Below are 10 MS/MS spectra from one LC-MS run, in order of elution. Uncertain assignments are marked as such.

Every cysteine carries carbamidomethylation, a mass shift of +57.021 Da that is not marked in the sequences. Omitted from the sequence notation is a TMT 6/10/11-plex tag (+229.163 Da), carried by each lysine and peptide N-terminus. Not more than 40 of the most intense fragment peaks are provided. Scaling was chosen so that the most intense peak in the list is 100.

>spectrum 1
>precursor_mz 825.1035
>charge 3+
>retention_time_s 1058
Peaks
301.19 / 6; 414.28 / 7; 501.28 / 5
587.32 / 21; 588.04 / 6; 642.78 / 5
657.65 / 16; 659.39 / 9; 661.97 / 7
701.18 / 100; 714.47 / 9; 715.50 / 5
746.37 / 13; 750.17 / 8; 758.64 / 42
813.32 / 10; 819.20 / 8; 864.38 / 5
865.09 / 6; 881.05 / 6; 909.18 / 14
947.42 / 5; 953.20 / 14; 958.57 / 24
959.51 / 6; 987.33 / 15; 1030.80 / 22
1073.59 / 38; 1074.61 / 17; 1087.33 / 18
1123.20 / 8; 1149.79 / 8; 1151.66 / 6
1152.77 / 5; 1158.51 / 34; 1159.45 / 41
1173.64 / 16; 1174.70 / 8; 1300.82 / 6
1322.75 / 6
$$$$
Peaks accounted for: no ion series assigned
Leading candidate: unidentified
Precursor neutral mass: 2472.289 Da

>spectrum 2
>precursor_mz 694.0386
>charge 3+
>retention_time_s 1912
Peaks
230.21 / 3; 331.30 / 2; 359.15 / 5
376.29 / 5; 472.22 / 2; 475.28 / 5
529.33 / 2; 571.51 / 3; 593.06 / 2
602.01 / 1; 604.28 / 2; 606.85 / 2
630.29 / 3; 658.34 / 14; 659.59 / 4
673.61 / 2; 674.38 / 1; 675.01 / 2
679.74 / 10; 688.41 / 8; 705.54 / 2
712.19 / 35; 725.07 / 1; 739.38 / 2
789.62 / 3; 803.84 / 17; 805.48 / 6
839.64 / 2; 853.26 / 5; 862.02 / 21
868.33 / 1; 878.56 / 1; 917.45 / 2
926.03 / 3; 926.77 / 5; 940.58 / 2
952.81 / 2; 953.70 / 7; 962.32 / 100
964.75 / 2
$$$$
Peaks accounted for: no ion series assigned
Leading candidate: unknown
Precursor neutral mass: 2079.094 Da

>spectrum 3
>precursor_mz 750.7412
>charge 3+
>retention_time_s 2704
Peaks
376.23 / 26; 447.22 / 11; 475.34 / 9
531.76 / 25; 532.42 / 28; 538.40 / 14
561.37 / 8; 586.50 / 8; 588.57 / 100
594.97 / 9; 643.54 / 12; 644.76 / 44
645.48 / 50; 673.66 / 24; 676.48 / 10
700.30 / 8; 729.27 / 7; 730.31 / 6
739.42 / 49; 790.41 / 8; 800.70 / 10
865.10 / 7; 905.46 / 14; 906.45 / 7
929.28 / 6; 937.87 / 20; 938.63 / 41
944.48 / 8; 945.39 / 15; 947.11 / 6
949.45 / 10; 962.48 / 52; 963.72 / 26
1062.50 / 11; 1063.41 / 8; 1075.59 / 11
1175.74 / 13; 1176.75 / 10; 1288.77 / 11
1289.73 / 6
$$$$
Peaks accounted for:
376.23 y1
447.22 y2
561.37 y3
676.48 y4
790.41 y5
905.46 y6
962.48 y7
1075.59 y8
538.40 y8^2
594.97 y9^2
729.27 b5
949.45 b7
475.34 b7^2
1062.50 b8
531.76 b8^2
1175.74 b9
588.57 b9^2
1288.77 b10
644.76 b10^2
673.66 b11^2
937.87 b16^2
906.45 y6 M+1
1063.41 b8 M+1
1176.75 b9 M+1
1289.73 b10 M+1
Leading candidate: N(deam)DLGVGYLLIGDNDNAK
Assignment confidence: 0.90
Molecular formula: C93[13C]8H162N22[15N]2O33; Organism: Homo sapiens; Precursor neutral mass: 2249.202 Da

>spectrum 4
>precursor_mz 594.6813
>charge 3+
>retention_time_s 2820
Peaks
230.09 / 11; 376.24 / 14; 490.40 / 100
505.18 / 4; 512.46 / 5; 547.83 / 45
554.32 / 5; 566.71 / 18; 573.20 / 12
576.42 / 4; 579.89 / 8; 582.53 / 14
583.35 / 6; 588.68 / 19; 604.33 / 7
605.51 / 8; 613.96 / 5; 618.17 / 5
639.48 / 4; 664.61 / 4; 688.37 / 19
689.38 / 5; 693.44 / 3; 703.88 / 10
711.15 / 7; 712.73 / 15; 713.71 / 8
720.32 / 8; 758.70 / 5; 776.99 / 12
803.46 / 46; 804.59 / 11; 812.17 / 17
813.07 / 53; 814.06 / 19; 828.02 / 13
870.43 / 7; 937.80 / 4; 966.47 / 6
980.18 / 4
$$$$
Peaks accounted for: no ion series assigned
Leading candidate: no peptide assigned
Precursor neutral mass: 1781.022 Da

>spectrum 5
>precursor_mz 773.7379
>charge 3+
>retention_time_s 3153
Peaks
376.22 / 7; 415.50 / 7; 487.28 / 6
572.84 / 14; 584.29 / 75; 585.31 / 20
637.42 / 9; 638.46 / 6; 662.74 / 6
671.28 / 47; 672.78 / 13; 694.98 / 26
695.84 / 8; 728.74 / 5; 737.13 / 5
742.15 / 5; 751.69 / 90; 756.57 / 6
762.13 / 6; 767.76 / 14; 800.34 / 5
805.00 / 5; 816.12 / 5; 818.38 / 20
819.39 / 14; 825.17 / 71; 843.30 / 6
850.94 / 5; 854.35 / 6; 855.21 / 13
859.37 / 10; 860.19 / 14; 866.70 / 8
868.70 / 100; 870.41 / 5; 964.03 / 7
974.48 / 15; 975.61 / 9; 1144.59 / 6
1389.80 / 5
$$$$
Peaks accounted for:
376.22 y1
584.29 y3
671.28 y4
818.38 y5
860.19 y13^2
843.30 b5
974.48 b6
1144.59 b8
572.84 b8^2
637.42 b9^2
694.98 b10^2
751.69 b11^2
825.17 b12^2
868.70 b13^2
800.34 y5-18
859.37 b13-18^2
767.76 parent-18^3
585.31 y3 M+1
975.61 b6 M+1
Leading candidate: EQLQDMGLEDLFSPE(-h2o)K
Assignment confidence: 0.80
Runners-up: EQLQDMGLEDLFS(-h2o)PEK 0.10; other 0.10
Positional isomers that this scan does not fully resolve.
Organism: Bos taurus; Precursor neutral mass: 2318.192 Da

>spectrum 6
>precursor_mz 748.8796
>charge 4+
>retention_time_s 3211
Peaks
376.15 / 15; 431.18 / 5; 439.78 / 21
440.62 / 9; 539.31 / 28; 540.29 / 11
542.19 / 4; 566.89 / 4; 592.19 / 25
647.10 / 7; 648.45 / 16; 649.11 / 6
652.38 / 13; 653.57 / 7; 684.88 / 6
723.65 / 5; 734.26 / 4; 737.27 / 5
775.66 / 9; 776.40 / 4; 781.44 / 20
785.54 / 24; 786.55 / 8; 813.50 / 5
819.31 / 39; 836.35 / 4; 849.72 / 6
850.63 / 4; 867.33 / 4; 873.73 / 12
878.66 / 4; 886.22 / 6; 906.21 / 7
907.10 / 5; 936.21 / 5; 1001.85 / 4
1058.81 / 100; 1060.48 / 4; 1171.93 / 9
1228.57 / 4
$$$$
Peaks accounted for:
376.15 y1
539.31 y2
652.38 y3
781.44 y4
878.66 y5
439.78 y5^2
785.54 y11^2
849.72 y12^2
906.21 y13^2
648.45 b9^2
776.40 y11-18^2
540.29 y2 M+1
653.57 y3 M+1
Leading candidate: DLDFSEFVIQPQNESNPELYK, carrying a sodium ion in place of a proton (+21.982 Da) at an undetermined site
Assignment confidence: 0.90
Organism: Homo sapiens; Precursor neutral mass: 2991.489 Da

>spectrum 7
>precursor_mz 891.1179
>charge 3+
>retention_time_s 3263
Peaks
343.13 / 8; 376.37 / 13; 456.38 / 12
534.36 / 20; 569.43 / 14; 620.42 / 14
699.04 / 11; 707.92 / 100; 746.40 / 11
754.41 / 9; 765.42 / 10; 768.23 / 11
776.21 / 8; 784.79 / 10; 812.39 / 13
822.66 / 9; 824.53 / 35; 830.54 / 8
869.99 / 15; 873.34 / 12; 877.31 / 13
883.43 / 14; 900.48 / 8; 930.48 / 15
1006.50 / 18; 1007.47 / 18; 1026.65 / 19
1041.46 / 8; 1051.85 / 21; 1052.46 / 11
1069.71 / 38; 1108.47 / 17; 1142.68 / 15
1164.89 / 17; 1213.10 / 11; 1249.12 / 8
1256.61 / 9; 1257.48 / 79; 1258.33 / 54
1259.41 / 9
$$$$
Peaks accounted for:
376.37 y1
534.36 y3
768.23 y5
930.48 y15^2
1051.85 y17^2
1108.47 y18^2
1164.89 y19^2
343.13 b1
456.38 b2
569.43 b3
812.39 b5
883.43 b6
1069.71 b17^2
Leading candidate: LLLGWAPGQPFSSCCPDTGK + a sodium ion in place of a proton (+21.982 Da) (site open)
Assignment confidence: 0.40
Runners-up: other 0.60
Precursor neutral mass: 2670.332 Da

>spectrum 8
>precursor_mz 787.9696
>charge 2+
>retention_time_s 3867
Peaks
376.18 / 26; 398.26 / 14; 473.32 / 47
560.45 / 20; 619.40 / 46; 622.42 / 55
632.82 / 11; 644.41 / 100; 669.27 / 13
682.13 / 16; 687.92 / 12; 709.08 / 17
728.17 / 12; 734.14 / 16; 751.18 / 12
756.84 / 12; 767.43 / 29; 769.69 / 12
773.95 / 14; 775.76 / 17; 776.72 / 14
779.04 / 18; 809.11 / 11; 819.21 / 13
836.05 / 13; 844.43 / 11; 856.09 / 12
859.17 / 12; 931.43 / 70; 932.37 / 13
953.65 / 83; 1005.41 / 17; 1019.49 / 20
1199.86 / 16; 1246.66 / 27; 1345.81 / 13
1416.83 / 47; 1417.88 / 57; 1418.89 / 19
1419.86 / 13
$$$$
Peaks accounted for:
376.18 y1
622.42 y3
1019.49 y6
1246.66 y8
669.27 b4
953.65 b6
1199.86 b8
779.04 parent-18^2
Leading candidate: VNILFDFVK plus a sodium ion in place of a proton (+21.982 Da), site not determined
Assignment confidence: 0.90
Organism: Homo sapiens; Precursor neutral mass: 1573.925 Da

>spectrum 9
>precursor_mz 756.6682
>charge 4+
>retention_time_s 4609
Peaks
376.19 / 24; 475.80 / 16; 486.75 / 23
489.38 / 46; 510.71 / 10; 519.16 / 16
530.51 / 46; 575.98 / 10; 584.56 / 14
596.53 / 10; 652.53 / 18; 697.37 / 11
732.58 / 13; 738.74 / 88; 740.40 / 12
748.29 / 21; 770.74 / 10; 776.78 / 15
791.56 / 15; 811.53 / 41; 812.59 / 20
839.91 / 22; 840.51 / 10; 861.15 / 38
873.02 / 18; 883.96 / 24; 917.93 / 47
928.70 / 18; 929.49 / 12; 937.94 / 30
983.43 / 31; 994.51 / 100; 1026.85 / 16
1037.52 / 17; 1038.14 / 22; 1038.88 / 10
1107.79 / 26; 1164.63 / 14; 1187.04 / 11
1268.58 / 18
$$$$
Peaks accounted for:
376.19 y1
489.38 y2
652.53 y3
475.80 y6^2
873.02 y13^2
937.94 y14^2
697.37 b4
811.53 b5
1187.04 b19^2
928.70 b14^2 or y14-18^2
994.51 y15^2 or b15^2
1037.52 y7 or b7
812.59 b5 M+1
Leading candidate: LQLLNPEIEAEQILMSPNSYIK with a sodium ion in place of a proton (+21.982 Da) (unlocalised)
Assignment confidence: 0.90
Organism: Homo sapiens; Precursor neutral mass: 3022.644 Da

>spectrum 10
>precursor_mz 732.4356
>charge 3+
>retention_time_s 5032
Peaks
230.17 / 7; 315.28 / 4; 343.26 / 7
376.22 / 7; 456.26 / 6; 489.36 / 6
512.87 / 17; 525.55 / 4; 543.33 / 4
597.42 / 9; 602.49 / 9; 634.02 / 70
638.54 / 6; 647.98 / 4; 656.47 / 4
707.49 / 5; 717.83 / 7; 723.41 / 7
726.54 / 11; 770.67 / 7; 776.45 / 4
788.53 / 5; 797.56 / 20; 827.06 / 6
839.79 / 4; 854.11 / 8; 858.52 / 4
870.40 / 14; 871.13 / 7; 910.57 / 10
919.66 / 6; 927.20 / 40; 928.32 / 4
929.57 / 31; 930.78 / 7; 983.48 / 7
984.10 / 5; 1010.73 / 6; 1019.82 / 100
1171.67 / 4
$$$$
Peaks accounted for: no ion series assigned
Leading candidate: no reliable match
Precursor neutral mass: 2194.285 Da

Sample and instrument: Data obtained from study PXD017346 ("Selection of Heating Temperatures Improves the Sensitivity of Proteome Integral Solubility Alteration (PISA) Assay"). Organism(s): Homo sapiens. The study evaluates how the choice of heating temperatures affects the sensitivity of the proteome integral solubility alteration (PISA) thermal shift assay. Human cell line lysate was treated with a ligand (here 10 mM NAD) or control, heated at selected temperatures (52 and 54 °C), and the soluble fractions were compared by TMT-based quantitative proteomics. Peptides were produced with trypsin as the protease. Instrument used: Orbitrap Fusion. Fragmentation used: CID. Fragment tolerance: 0.5 m/z.